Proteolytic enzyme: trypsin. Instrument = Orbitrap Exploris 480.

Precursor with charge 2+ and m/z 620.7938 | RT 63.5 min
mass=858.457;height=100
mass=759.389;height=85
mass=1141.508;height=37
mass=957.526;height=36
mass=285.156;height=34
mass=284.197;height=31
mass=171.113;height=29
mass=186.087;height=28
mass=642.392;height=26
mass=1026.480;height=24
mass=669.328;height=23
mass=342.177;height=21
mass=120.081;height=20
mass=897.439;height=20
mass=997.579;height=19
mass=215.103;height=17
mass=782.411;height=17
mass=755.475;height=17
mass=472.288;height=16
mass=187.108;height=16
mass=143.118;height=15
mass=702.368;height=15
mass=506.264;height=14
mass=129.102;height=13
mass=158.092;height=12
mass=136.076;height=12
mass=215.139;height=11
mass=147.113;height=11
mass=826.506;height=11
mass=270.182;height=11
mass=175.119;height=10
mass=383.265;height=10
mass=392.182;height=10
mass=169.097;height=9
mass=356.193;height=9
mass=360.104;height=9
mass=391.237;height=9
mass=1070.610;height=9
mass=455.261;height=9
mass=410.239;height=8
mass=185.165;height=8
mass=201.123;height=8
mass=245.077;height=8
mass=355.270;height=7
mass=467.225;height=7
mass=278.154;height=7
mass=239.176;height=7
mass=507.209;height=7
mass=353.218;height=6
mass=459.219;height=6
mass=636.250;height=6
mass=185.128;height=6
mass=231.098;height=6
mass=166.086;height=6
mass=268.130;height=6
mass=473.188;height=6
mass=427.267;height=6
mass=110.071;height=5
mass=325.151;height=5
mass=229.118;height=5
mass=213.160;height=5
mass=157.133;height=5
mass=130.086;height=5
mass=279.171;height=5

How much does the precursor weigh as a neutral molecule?
First m/z − 1.00728, then × 2: 1239.573 Da.

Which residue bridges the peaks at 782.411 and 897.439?
Observed 115.028, residue mass 115.027, matched to aspartate (D).

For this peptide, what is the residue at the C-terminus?
K (lysine).

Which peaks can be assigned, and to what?
147.113 (y1 +K), 278.154 (y2 +M), 391.237 (y3 +L), 506.264 (y4 +D), 669.328 (y5 +Y), 782.411 (y6 +L), 897.439 (y7 +D), 1026.480 (y8 +E), 1141.508 (y9 +D), 215.103 (b2 +VD), 129.102 (y1-H2O), 130.086 (y1-NH3), 187.108 (a2), 360.104 (int. DED), 392.182 (int. DLY), 473.188 (int. DEDL), 507.209 (int. DLYD), 136.076 (immonium Y)

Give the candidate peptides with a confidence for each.
VDEDLYDLMK (very high)

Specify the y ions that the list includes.
y1, y2, y3, y4, y5, y6, y7, y8 and y9.